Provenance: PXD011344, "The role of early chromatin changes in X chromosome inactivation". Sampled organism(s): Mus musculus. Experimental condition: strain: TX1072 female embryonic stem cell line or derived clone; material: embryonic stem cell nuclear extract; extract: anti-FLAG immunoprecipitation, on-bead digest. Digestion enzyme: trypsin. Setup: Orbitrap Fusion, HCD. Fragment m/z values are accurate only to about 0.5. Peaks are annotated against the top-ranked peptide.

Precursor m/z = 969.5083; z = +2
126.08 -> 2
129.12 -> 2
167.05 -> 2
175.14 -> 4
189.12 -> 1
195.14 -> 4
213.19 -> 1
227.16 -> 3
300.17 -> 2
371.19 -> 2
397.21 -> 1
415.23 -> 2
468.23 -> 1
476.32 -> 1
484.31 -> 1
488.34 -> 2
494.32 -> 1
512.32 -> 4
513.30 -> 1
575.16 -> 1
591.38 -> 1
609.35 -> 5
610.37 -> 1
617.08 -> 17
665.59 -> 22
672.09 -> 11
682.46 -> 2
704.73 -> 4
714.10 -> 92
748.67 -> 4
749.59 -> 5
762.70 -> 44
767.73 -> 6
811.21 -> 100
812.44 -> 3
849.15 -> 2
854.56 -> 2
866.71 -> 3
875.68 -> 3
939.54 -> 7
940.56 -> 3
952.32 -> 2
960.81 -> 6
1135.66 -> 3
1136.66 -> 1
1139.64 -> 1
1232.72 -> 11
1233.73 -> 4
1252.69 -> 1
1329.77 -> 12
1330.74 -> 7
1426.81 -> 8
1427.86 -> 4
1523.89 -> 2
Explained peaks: [(175.14, "y1 +R"), (939.54, "y9"), (1135.66, "y11 +PV"), (1232.72, "y12 +P"), (617.08, "y12²⁺"), (1329.77, "y13 +P"), (665.59, "y13²⁺"), (1426.81, "y14 +P"), (714.10, "y14²⁺"), (762.70, "y15²⁺ +P"), (811.21, "y16²⁺ +P"), (875.68, "y17²⁺ +E"), (189.12, "b2 +ST"), (415.23, "b4 +EP"), (512.32, "b5 +P"), (609.35, "b6 +P"), (300.17, "b3-H2O"), (397.21, "b4-H2O"), (513.30, "b5 13C"), (610.37, "b6 13C"), (940.56, "y9 13C"), (1136.66, "y11 13C"), (1233.73, "y12 13C"), (1330.74, "y13 13C"), (1427.86, "y14 13C")]
Suggested sequence: STEPPPPPPVPEPANAGKR (almost certain)
Modified residues: none | Mass error: +0.7 ppm | Explained intensity: 82% | Bonds covered: 9 of 18 | Neutral mass: 1937.002 Da | Stretches of unproven order: S1-T2, P9-V10, P11-K18